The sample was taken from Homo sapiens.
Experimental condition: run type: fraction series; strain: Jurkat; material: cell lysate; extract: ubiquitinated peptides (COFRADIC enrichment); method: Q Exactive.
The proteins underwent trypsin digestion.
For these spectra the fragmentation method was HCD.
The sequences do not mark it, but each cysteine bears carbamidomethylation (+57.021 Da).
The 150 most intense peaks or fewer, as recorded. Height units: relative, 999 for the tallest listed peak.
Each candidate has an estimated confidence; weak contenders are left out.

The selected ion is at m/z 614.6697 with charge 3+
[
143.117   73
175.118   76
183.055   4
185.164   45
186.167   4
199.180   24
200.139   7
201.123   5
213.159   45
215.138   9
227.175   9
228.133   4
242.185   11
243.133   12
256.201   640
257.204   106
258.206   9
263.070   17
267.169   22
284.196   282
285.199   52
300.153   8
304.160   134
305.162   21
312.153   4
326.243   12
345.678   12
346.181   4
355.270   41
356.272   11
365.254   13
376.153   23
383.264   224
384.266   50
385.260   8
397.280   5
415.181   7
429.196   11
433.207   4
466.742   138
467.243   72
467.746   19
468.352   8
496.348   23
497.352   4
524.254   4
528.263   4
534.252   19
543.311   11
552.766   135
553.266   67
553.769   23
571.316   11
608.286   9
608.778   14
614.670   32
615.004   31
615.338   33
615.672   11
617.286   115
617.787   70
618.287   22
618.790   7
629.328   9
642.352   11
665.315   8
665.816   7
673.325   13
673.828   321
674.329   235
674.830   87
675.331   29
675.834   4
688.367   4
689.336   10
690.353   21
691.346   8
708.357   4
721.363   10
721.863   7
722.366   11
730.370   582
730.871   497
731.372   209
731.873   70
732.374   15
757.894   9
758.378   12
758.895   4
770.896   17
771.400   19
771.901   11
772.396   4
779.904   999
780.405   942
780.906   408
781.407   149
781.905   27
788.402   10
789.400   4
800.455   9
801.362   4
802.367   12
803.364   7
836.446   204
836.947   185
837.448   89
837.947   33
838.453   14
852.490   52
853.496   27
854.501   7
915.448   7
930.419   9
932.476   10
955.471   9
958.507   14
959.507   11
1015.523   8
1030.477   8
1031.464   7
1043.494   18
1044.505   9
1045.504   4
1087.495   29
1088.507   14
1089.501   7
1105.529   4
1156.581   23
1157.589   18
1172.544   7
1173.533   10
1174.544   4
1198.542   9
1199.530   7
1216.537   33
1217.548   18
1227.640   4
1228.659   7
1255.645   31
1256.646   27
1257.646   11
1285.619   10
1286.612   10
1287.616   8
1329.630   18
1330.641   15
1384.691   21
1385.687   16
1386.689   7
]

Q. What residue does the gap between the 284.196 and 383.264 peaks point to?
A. Between the peaks lies a gap of 99.068, matching valine (V), for which the residue mass is 99.068.

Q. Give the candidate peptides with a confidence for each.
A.
* [+42.0106]-KLVIIEGDLERTEER [98%]

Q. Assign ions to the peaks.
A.
143.117  a1
175.118  y1
185.164  int. LV-CO
186.167  int. LV-CO M+1
199.180  int. II-CO
213.159  int. LV
215.138  int. IE-CO
227.175  int. II
243.133  int. IE
256.201  a2
257.204  a2 M+1
258.206  a2 M+2
267.169  b2-NH3
284.196  b2
285.199  b2 M+1
300.153  int. IEG
304.160  y2
305.162  y2 M+1
326.243  int. LVI
345.678  y5^2
346.181  y5^2 M+1
355.270  a3
356.272  a3 M+1
365.254  b3-H2O
383.264  b3
384.266  b3 M+1
415.181  int. IEGD
433.207  y3
466.742  y7^2
467.243  y7^2 M+1
467.746  y7^2 M+2
468.352  a4
496.348  b4
497.352  b4 M+1
524.254  y8^2
534.252  y4
552.766  y9^2
553.266  y9^2 M+1
553.769  y9^2 M+2
608.286  y10-H2O^2
608.778  y10-NH3^2
614.670  parent^3
615.004  parent^3 M+1
615.338  parent^3 M+2
615.672  parent^3 M+3
617.286  y10^2
617.787  y10^2 M+1
618.287  y10^2 M+2
618.790  y10^2 M+3
665.315  y11-NH3^2
665.816  y11-NH3^2 M+1
673.325  y5-NH3
673.828  y11^2
674.329  y11^2 M+1
674.830  y11^2 M+2
675.331  y11^2 M+3
690.353  y5
721.363  y12-H2O^2
721.863  y12-H2O^2 M+1
722.366  y12-H2O^2 M+2
730.370  y12^2
730.871  y12^2 M+1
731.372  y12^2 M+2
731.873  y12^2 M+3
770.896  y13-H2O^2
771.400  y13-H2O^2 M+1
771.901  y13-H2O^2 M+2
772.396  y13-H2O^2 M+3
779.904  y13^2
780.405  y13^2 M+1
780.906  y13^2 M+2
781.407  y13^2 M+3
802.367  y6-NH3
803.364  y6-NH3 M+1
836.446  y14^2
836.947  y14^2 M+1
837.448  y14^2 M+2
837.947  y14^2 M+3
915.448  y7-NH3
932.476  y7
1030.477  y8-NH3
1087.495  y9-NH3
1088.507  y9-NH3 M+1
1216.537  y10-NH3
1217.548  y10-NH3 M+1
1329.630  y11-NH3
1330.641  y11-NH3 M+1

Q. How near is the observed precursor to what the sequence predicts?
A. Calculation gives m/z 614.6704, hence an error of -1.2 ppm.

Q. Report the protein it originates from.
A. Tropomyosin alpha-3 chain (TPM3, P06753), residues 169 to 183.

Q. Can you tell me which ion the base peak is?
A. At m/z 779.904 the ion is y13^2, which denotes the last 13 residues (VIIEGDLERTEER), charge 2+.